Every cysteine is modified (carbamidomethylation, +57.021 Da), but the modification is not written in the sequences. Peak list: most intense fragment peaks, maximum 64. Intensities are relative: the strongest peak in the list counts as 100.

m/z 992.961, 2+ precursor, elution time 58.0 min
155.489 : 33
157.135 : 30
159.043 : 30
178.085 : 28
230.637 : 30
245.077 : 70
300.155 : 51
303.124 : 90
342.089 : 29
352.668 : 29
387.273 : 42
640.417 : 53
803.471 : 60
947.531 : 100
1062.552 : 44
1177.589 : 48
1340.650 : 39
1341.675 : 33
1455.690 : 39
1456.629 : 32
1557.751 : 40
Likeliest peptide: LADETDYDDGSYGPVLVR 99%
Elemental formula: C86H129N21O33
Theoretical neutral mass: 1983.9062 Da
Intensity explained: 61%
Bonds covered: 9 of 17
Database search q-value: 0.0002
From protein: Cytochrome c peroxidase, mitochondrial (ccp1, Q4WPF8)
Position in protein: 106-123
Precursor neutral mass: 1983.907 Da
Fragment matches:
387.273: y3+
640.417: y6+
803.471: y7+
947.531: y9+
1062.552: y10+
1177.589: y11+
1340.650: y12+
1455.690: y13+
300.155: b3+
157.135: a2+
245.077: int(DE)

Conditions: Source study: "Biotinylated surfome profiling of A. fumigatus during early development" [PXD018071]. Biological source: Aspergillus fumigatus CEA10. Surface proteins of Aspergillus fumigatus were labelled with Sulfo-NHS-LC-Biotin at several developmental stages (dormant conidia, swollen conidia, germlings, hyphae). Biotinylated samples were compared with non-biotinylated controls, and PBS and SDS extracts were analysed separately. Protease used: trypsin. Note that the instrument was Q Exactive HF.